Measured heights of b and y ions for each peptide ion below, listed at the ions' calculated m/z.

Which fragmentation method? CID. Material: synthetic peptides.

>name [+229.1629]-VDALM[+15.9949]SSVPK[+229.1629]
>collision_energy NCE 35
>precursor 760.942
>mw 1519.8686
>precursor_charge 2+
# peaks
329.239 <6%> [b1] 376.276 <6%> [y1] 444.266 <35%> [b2] 473.328 <100%> [y2] 515.303 <12%> [b3] 572.397 <6%> [y3]
628.387 <24%> [b4] 659.429 <12%> [y4] 746.461 <12%> [y5] 775.422 <6%> [b5] 893.496 <6%> [y6] 949.486 <12%> [b7]
1048.555 <35%> [b8] 1077.618 <18%> [y8] 1192.645 <6%> [y9]

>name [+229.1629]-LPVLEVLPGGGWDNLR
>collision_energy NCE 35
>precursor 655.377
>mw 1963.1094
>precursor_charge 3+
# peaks
288.203 <1%> [y2] 343.254 <2%> [b1] 402.246 <2%> [y3] 440.307 <64%> [b2] 486.238 <78%> [y9²⁺] 517.273 <4%> [y4]
539.375 <8%> [b3] 542.780 <10%> [y10²⁺] 592.315 <4%> [y11²⁺] 703.352 <4%> [y5] 760.374 <7%> [y6] 781.502 <43%> [b5]
817.395 <8%> [y7] 874.417 <7%> [y8] 880.570 <31%> [b6] 971.469 <100%> [y9] 993.655 <41%> [b7] 1084.553 <2%> [y10]

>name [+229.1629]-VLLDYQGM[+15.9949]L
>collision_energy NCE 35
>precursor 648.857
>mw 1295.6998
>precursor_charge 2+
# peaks
279.137 <11%> [y2] 329.239 <11%> [b1] 336.159 <30%> [y3] 442.323 <15%> [b2] 464.217 <19%> [y4] 555.407 <33%> [b3]
627.281 <41%> [y5] 670.434 <30%> [b4] 742.308 <22%> [y6] 833.497 <44%> [b5] 855.392 <11%> [y7] 961.556 <100%> [b6]
968.476 <11%> [y8] 1018.577 <41%> [b7] 1165.612 <7%> [b8]

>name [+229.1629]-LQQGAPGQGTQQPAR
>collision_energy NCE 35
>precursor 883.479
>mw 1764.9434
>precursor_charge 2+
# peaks
343.254 <20%> [b1] 443.230 <4%> [y8²⁺] 471.313 <18%> [b2] 520.268 <1%> [y10²⁺] 599.371 <21%> [b3] 656.393 <30%> [b4]
700.374 <9%> [y6] 727.430 <83%> [b5] 757.395 <13%> [y7] 824.483 <2%> [b6] 942.475 <4%> [y9] 1009.563 <14%> [b8]
1039.528 <100%> [y10] 1066.584 <5%> [b9] 1110.565 <11%> [y11] 1167.632 <38%> [b10] 1295.691 <18%> [b11] 1423.749 <33%> [b12]
1591.839 <6%> [b14]

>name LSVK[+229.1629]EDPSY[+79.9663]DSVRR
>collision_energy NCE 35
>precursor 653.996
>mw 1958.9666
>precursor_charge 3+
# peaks
259.164 <3%> [y4²⁺] 316.677 <2%> [y5²⁺] 331.220 <1%> [y2] 393.750 <1%> [b5²⁺] 430.288 <1%> [y3] 438.192 <1%> [y6²⁺]
451.263 <2%> [b6²⁺] 481.708 <11%> [y7²⁺] 499.790 <2%> [b7²⁺] 517.320 <4%> [y4] 530.235 <100%> [y8²⁺] 543.306 <3%> [b8²⁺]
587.748 <15%> [y9²⁺] 632.347 <18%> [y5] 786.492 <6%> [b5] 815.384 <2%> [b12²⁺] 830.898 <2%> [y11²⁺] 875.377 <3%> [y6]
880.432 <2%> [y12²⁺] 893.435 <7%> [b13²⁺] 901.519 <44%> [b6] 962.409 <4%> [y7] 1059.462 <9%> [y8]

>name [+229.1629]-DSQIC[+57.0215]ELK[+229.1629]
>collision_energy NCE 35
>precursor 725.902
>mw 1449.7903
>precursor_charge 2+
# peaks
345.197 <50%> [b1] 376.276 <54%> [y1] 432.229 <22%> [b2] 489.360 <81%> [y2] 560.288 <88%> [b3] 618.402 <33%> [y3]
673.372 <62%> [b4] 778.433 <100%> [y4] 833.402 <17%> [b5] 891.517 <57%> [y5] 962.445 <84%> [b6] 1019.576 <20%> [y6]
1075.529 <59%> [b7] 1106.608 <81%> [y7]

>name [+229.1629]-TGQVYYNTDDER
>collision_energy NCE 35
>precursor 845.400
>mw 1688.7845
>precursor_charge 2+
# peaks
304.162 <68%> [y2] 331.218 <5%> [b1] 388.239 <5%> [b2] 419.188 <20%> [y3] 516.298 <28%> [b3] 534.215 <2%> [y4]
587.754 <11%> [y9²⁺] 615.366 <28%> [b4] 635.263 <3%> [y5] 749.306 <8%> [y6] 778.430 <33%> [b5] 912.369 <14%> [y7]
941.493 <23%> [b6] 1055.536 <15%> [b7] 1075.433 <26%> [y8] 1156.584 <6%> [b8] 1174.501 <13%> [y9] 1271.611 <42%> [b9]
1302.560 <3%> [y10] 1359.581 <14%> [y11] 1386.637 <100%> [b10] 1515.680 <14%> [b11]

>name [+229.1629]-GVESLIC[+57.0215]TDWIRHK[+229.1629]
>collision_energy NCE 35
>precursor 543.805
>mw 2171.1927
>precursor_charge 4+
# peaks
323.538 <1%> [y5³⁺] 335.222 <3%> [y3²⁺] 376.276 <2%> [y1] 391.764 <3%> [y4²⁺] 395.563 <1%> [y7³⁺] 448.906 <23%> [y8³⁺]
484.803 <11%> [y5²⁺] 486.601 <28%> [y9³⁺] 513.335 <2%> [y2] 515.303 <2%> [b3] 524.296 <3%> [y10³⁺] 592.841 <31%> [y7²⁺]
602.335 <13%> [b4] 672.856 <100%> [y8²⁺] 715.419 <37%> [b5] 729.398 <26%> [y9²⁺] 785.940 <1%> [y10²⁺] 828.503 <10%> [b6]
829.456 <4%> [y11²⁺] 830.440 <2%> [b12²⁺]

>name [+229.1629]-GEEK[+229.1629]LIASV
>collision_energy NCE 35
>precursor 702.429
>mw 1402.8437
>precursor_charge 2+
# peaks
287.192 <2%> [b1] 416.234 <7%> [b2] 451.771 <13%> [b4²⁺] 494.816 <23%> [y7²⁺] 508.313 <68%> [b5²⁺] 545.277 <10%> [b3]
564.855 <100%> [b6²⁺] 600.374 <88%> [b7²⁺] 643.890 <41%> [b8²⁺] 859.581 <10%> [y6] 902.535 <2%> [b4] 988.624 <7%> [y7]
1015.619 <3%> [b5] 1117.667 <2%> [y8] 1128.703 <3%> [b6]

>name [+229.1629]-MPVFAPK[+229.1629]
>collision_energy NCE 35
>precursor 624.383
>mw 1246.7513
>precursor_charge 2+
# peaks
361.211 <46%> [b1] 376.276 <6%> [y1] 444.281 <2%> [y6²⁺] 458.263 <2%> [b2] 473.328 <49%> [y2] 544.366 <13%> [y3]
557.332 <7%> [b3] 691.434 <15%> [y4] 704.400 <13%> [b4] 775.437 <19%> [b5] 790.502 <3%> [y5] 887.555 <100%> [y6]

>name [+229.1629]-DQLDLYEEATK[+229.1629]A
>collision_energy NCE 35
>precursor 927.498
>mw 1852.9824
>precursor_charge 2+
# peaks
345.197 <14%> [b1] 447.313 <9%> [y2] 473.256 <15%> [b2] 548.361 <12%> [y3] 586.340 <11%> [b3] 619.398 <24%> [y4]
701.367 <100%> [b4] 748.440 <21%> [y5] 814.451 <23%> [b5] 877.483 <20%> [y6] 882.975 <58%> [b11²⁺] 977.514 <17%> [b6]
1040.546 <29%> [y7] 1106.557 <19%> [b7] 1153.630 <69%> [y8] 1235.599 <22%> [b8] 1268.657 <20%> [y9] 1306.636 <10%> [b9]
1381.741 <9%> [y10] 1407.684 <5%> [b10] 1509.800 <9%> [y11]